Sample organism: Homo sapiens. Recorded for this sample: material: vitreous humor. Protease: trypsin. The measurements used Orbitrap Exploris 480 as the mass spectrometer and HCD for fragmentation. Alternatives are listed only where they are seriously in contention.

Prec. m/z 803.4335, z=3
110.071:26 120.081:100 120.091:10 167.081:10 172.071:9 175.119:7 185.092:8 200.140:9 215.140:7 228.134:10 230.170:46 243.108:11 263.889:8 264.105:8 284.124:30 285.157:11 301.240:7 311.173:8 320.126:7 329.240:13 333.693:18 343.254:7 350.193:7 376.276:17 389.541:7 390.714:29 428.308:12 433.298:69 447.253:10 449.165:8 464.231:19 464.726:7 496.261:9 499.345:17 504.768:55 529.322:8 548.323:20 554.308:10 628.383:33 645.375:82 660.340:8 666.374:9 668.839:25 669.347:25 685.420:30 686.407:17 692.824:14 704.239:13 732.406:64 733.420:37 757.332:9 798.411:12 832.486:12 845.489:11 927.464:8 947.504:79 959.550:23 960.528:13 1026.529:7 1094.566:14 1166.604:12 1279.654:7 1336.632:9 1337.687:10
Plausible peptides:
1. (tmt)-VVAEGFDFANGINISPDGK(tmt) (0.99)
Modified residues: a TMT 6/10/11-plex tag on the N-terminus and a TMT 6/10/11-plex tag on K19 | Elemental formula: C103[13C]8H172N24[15N]2O33 | Backbone bonds with an ion: 16 of 18 | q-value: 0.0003 | Protein match: Serum paraoxonase/arylesterase 1 (PON1, P27169) | Observed mass: 2407.279 Da | Stretches of unproven order: A9-N10, G11-I12
Fragment ions:
imm F	120.081
int(SP-H2O)	167.081
int(NG)	172.071
int(SP)	185.092
int(IN-CO)	200.140
int(IN)	228.134
intact tag	230.170
int(ANG)	243.108
int(NGI)	285.157
a1	301.240
int(GFD)	320.126
b1	329.240
y1	376.276
b2	428.308
y2	433.298
int(EGFD)	449.165
b3	499.345
y3	548.323
b4	628.383
y4	645.375
b5	685.420
y5	732.406
b6	832.486
y6	845.489
b7	947.504
y7	959.550
b8	1094.566
b10	1279.654